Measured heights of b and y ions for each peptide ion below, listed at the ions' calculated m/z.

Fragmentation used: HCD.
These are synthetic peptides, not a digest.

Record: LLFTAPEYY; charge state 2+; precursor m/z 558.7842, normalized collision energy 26
182.081		100 <y1>
227.175		20 <b2>
345.145		35 <y2>
374.244		4 <b3>
546.329		19 <b5>
571.240		38 <y4>
642.277		6 <y5>
772.424		14 <b7>
890.393		5 <y7>

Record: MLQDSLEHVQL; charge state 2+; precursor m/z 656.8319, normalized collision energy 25
132.102		9 <y1>
245.132		81 <b2>
260.160		28 <y2>
359.229		10 <y3>
373.190		29 <b3>
488.217		18 <b4>
496.288		19 <y4>
527.255		7 <b9^2>
534.770		73 <y9^2>
591.285		86 <b10^2>
625.330		31 <y5>
738.414		15 <y6>
825.446		37 <y7>
940.473		96 <y8>
954.435		15 <b8>
1053.503		33 <b9>
1068.532		100 <y9>
1181.616		14 <y10>

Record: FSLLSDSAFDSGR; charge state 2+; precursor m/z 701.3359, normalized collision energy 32
175.119		3 <y1>
232.140		2 <y2>
235.108		19 <b2>
319.172		24 <y3>
348.192		11 <b3>
434.199		6 <y4>
461.276		2 <b4>
527.744		1 <y10^2>
581.268		10 <y5>
652.305		10 <y6>
739.337		33 <y7>
854.364		30 <y8>
941.396		100 <y9>
1054.480		41 <y10>
1167.564		10 <y11>
1254.596		5 <y12>

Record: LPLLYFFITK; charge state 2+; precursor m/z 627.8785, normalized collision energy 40
147.113		27 <y1>
211.144		100 <b2>
248.160		40 <y2>
324.228		39 <b3>
361.245		16 <y3>
437.312		4 <b4>
508.313		17 <y4>
655.381		20 <y5>
818.445		25 <y6>
931.529		30 <y7>
1044.613		17 <y8>
1141.666		3 <y9>

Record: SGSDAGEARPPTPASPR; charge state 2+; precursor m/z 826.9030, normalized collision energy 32
145.061		2 <b2>
175.119		5 <y1>
232.093		1 <b3>
272.172		5 <y2>
347.120		3 <b4>
359.204		2 <y3>
411.727		2 <y8^2>
418.157		3 <b5>
475.178		1 <b6>
489.778		1 <y9^2>
525.296		35 <y10^2>
527.294		7 <y5>
589.817		1 <y11^2>
604.221		3 <b7>
618.328		2 <y12^2>
653.847		100 <y13^2>
675.258		1 <b8>
691.321		1 <b15^2>
711.360		2 <y14^2>
725.394		1 <y7>
754.876		2 <y15^2>
822.447		44 <y8>
831.359		21 <b9>
1126.512		6 <b12>
1294.602		3 <b14>
1381.634		7 <b15>
1478.687		1 <b16>

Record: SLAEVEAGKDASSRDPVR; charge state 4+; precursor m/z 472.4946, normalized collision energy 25
175.119		1 <y1>
201.123		11 <b2>
272.160		1 <b3>
371.240		4 <y3>
396.542		1 <y11^3>
401.203		1 <b4>
420.221		1 <y12^3>
443.237		1 <b9^2>
444.238		4 <y8^2>
463.236		2 <y13^3>
496.258		11 <y14^3>
501.752		1 <y9^2>
539.273		8 <y15^3>
562.952		100 <y16^3>
565.799		1 <y10^2>
594.310		4 <y11^2>
600.646		3 <y17^3>
623.302		1 <b13^2>
629.829		5 <y12^2>
694.350		7 <y13^2>
743.884		6 <y14^2>
757.373		1 <b8>
808.405		1 <y15^2>

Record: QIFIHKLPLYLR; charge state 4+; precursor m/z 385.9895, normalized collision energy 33
144.605		1 <y2^2>
175.119		48 <y1>
226.137		2 <y3^2>
242.150		1 <b2>
288.203		61 <y2>
294.185		1 <b7^3>
301.532		1 <y7^3>
331.205		6 <y5^2>
347.219		2 <y8^3>
384.913		1 <y9^3>
451.266		100 <y3>
451.795		2 <y7^2>
502.302		1 <b4>
520.324		10 <y8^2>
564.350		20 <y4>
576.866		1 <y9^2>
650.400		1 <y10^2>
661.403		27 <y5>
774.487		10 <y6>
880.540		1 <b7>
902.582		7 <y7>
1039.641		1 <y8>

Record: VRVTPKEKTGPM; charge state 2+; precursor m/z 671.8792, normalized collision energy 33
247.111		100 <y2>
256.177		7 <b2>
304.133		37 <y3>
355.245		3 <b3>
405.180		17 <y4>
405.745		3 <b7^2>
456.293		22 <b4>
469.793		30 <b8^2>
520.317		32 <b9^2>
533.275		18 <y5>
548.827		43 <b10^2>
597.354		27 <b11^2>
662.318		7 <y6>
681.441		16 <b6>
810.483		24 <b7>
887.466		15 <y8>
938.578		44 <b8>
988.513		4 <y9>
1039.626		15 <b9>
1087.582		7 <y10>
1096.647		32 <b10>

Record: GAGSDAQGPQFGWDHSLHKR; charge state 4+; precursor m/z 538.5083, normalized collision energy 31
129.066		43 <b2>
175.119		22 <y1>
186.087		12 <b3>
273.119		8 <b4>
303.214		7 <y2>
388.146		8 <b5>
389.228		19 <y6^2>
428.220		5 <y10^3>
440.273		8 <y3>
446.741		10 <y7^2>
459.183		14 <b6>
503.257		40 <y12^3>
522.264		27 <y13^3>
539.781		13 <y8^2>
553.357		7 <y4>
564.950		5 <y14^3>
568.291		87 <y9^2>
587.242		5 <b7>
640.389		12 <y5>
641.826		87 <y10^2>
644.263		8 <b8>
705.855		17 <y11^2>
754.381		43 <y12^2>
777.448		16 <y6>
782.892		100 <y13^2>
846.921		12 <y14^2>
869.375		5 <b10>
882.440		8 <y15^2>
892.475		8 <y7>
1135.576		5 <y9>

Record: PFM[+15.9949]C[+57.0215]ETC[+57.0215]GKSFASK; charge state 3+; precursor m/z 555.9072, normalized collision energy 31
147.113		49 <y1>
234.145		39 <y2>
245.128		40 <b2>
305.182		16 <y3>
362.703		3 <y7^2>
392.164		22 <b3>
442.718		11 <y8^2>
452.250		11 <y4>
493.242		27 <y9^2>
539.282		44 <y5>
552.195		11 <b4>
557.763		10 <y10^2>
637.779		49 <y11^2>
667.377		4 <y6>
681.237		18 <b5>
711.297		100 <y12^2>
716.788		3 <b12^2>
724.399		42 <y7>
782.285		11 <b6>
784.831		85 <y13^2>
884.429		24 <y8>
985.477		20 <y9>
999.337		3 <b8>
1114.520		9 <y10>
1274.550		11 <y11>

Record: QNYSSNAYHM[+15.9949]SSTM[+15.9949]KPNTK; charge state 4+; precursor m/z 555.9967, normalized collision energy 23
147.113		1 <y1>
243.109		9 <b2>
406.172		2 <b3>
431.869		2 <y11^3>
459.256		5 <y4>
486.223		8 <y12^3>
509.903		10 <y13^3>
547.917		17 <y14^3>
576.927		74 <y15^3>
605.938		100 <y16^3>
647.300		11 <y11^2>
660.293		49 <y17^3>
692.291		2 <b18^3>
698.307		11 <y18^3>
728.832		9 <y12^2>
764.350		4 <y13^2>
864.888		4 <y15^2>
908.404		2 <y16^2>

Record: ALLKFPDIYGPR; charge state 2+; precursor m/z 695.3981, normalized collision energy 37
175.119		4 <y1>
185.128		39 <b2>
272.172		4 <y2>
298.213		6 <b3>
329.193		6 <y3>
409.214		5 <y7^2>
426.307		1 <b4>
482.748		2 <y8^2>
492.257		7 <y4>
546.795		2 <y9^2>
573.376		12 <b5>
603.338		1 <y10^2>
605.341		61 <y5>
720.367		9 <y6>
785.456		1 <b7>
817.420		100 <y7>
964.489		58 <y8>
1092.584		23 <y9>
1205.668		8 <y10>
1318.752		1 <y11>

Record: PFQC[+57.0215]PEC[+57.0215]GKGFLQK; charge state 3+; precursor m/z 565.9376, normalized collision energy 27
147.113		32 <y1>
245.128		62 <b2>
275.171		10 <y2>
360.724		2 <y6^2>
373.187		38 <b3>
388.255		7 <y3>
389.235		4 <y7^2>
469.250		22 <y8^2>
533.218		39 <b4>
533.771		5 <y9^2>
535.324		2 <y4>
552.734		1 <b9^2>
581.244		4 <b10^2>
582.298		76 <y10^2>
592.345		26 <y5>
630.270		3 <b5>
654.779		12 <b11^2>
662.313		100 <y11^2>
711.321		7 <b12^2>
726.342		81 <y12^2>
759.313		13 <b6>
775.350		5 <b13^2>
777.462		13 <y7>
799.876		88 <y13^2>
919.344		5 <b7>
937.492		12 <y8>
976.365		2 <b8>
1066.535		3 <y9>
1104.460		1 <b9>
1161.482		1 <b10>
1163.588		30 <y10>
1308.550		1 <b11>
1323.618		6 <y11>
1421.634		1 <b12>